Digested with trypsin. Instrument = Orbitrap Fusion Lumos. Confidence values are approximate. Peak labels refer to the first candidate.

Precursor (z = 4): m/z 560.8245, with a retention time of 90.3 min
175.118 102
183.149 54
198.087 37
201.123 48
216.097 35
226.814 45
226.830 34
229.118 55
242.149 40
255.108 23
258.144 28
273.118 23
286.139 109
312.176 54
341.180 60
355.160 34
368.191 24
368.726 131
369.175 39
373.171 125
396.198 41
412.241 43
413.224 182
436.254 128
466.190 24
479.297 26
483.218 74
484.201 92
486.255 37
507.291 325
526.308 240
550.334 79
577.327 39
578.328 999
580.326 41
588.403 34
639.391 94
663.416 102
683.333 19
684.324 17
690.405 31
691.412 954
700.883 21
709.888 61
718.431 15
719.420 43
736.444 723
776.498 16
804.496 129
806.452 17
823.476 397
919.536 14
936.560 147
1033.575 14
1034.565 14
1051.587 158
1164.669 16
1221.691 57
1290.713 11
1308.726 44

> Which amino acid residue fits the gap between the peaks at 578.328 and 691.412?
The separation is 113.084, consistent with leucine or isoleucine (L/I) at residue mass 113.084.

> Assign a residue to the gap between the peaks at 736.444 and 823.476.
The gap comes to 87.032. The residue that fits is serine (S), residue mass 87.032.

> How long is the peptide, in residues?
A total of 18 residues.

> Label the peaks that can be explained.
y1 +R at 175.118; y2 +H at 312.176; y3 +T at 413.224; y4 +I at 526.308; y5 +I at 639.391; y6 +P at 736.444; y6++ at 368.726; y7 +S at 823.476; y7++ at 412.241; y8 +L at 936.560; y9 +D at 1051.587; y10 +L at 1164.669; y11 +G at 1221.691; y12 +S at 1308.726; b1 +(+304.21)-M at 436.254; b2 +A at 507.291; b3 +A at 578.328; b4 +L at 691.412; b5 +I at 804.496; b17++ at 1033.575; y3-NH3 at 396.198; y6-H2O at 718.431; y6-NH3 at 719.420; y7-NH3 at 806.452; y8-NH3 at 919.536; y9-NH3 at 1034.565; y12-H2O at 1290.713; y13-H2O++ at 709.888; a2 at 479.297; a3 at 550.334; a4 at 663.416; a5 at 776.498; internal QS-H2O at 198.087; internal LS at 201.123; internal QS at 216.097; internal LD at 229.118; internal IQ at 242.149; internal QSG-H2O at 255.108; internal SGL at 258.144; internal QSG at 273.118; internal GLD at 286.139; internal SGLD at 373.171

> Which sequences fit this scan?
{"(+304.21)-MAALIQSGLDLSPIITHR": "99%"}